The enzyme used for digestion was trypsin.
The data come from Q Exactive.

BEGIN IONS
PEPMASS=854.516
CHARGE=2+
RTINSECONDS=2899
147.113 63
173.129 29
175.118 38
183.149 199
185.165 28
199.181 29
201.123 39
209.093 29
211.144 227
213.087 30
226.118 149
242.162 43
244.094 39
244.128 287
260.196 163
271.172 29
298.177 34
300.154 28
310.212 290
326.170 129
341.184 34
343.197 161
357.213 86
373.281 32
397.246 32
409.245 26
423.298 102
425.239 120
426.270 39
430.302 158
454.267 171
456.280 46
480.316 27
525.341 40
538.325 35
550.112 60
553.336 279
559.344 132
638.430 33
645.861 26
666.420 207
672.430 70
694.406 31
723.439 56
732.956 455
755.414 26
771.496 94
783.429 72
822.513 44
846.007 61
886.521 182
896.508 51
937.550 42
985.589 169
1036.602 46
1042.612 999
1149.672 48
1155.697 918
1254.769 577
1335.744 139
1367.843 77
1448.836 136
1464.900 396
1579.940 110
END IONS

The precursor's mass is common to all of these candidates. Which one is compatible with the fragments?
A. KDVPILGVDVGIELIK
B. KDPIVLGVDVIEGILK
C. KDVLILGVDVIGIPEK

Choice B, KDPIVLGVDVIEGILK.

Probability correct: 99%
Peak identities: y1 (147.113), y2 (260.196), y3 (373.281), y4 (430.302), y5 (559.344), y6 (672.430), y7 (771.496), y8 (886.521), y9 (985.589), y10 (1042.612), y11 (1155.697), y12 (1254.769), y13 (1367.843), y14 (1464.900), y14²⁺ (732.956), y15 (1579.940), b2 (244.128), b3 (341.184), b4 (454.267), b5 (553.336), b6 (666.420), b7 (723.439), b8 (822.513), b10 (1036.602), b11 (1149.672), b13 (1335.744), b14 (1448.836), b2-H2O (226.118), a4 (426.270), a5 (525.341), prec-NH3²⁺ (846.007), internal-PI-CO (183.149), internal-PI (211.144), internal-DP (213.087), internal-IEG (300.154), internal-PIV (310.212), internal-DPI (326.170), internal-PIVL (423.298), internal-DPIV (425.239), internal-PIVLG (480.316)